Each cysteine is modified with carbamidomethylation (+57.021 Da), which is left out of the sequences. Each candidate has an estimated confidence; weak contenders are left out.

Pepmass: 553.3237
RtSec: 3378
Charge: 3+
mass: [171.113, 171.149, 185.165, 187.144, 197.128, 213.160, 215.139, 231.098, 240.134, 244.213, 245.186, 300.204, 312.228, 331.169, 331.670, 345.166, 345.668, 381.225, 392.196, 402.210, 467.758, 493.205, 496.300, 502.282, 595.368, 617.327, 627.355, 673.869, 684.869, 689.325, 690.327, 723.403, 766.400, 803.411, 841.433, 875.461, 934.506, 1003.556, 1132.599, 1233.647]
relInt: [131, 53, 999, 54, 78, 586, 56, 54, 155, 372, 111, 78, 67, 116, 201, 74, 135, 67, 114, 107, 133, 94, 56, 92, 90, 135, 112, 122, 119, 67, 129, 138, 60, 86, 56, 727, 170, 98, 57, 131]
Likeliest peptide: IVVITEKPFAENAVK
Match confidence: 90%
Molecular formula: C77H128N18O22
Mass error: +2.5 ppm
Matched intensity: 56%
Backbone bonds with an ion: 6 of 14
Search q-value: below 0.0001
Residues the ladder does not order: I1-V2, P8-K15
Matched peaks: 171.113 internal-AV; 185.165 a2; 187.144 internal-IT-28; 197.128 internal-IT-18; 213.160 b2; 215.139 internal-IT; 231.098 internal-TE; 312.228 b3; 502.282 y9^2; 617.327 y11^2; 673.869 y12^2; 723.403 y13^2; 875.461 y8; 1003.556 y9; 1132.599 y10; 1233.647 y11

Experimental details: The sample is from Entamoeba histolytica HM-1:IMSS. Experimental condition: strain: HM-1:IMSS; material: trophozoites; genotype: empty vector (pEhEx-HA mock); treatment: DSP crosslinking; medium: BIS medium; extract: anti-HA co-immunoprecipitation eluate. Digestion: trypsin. The mass spectrometer was Orbitrap Fusion Lumos.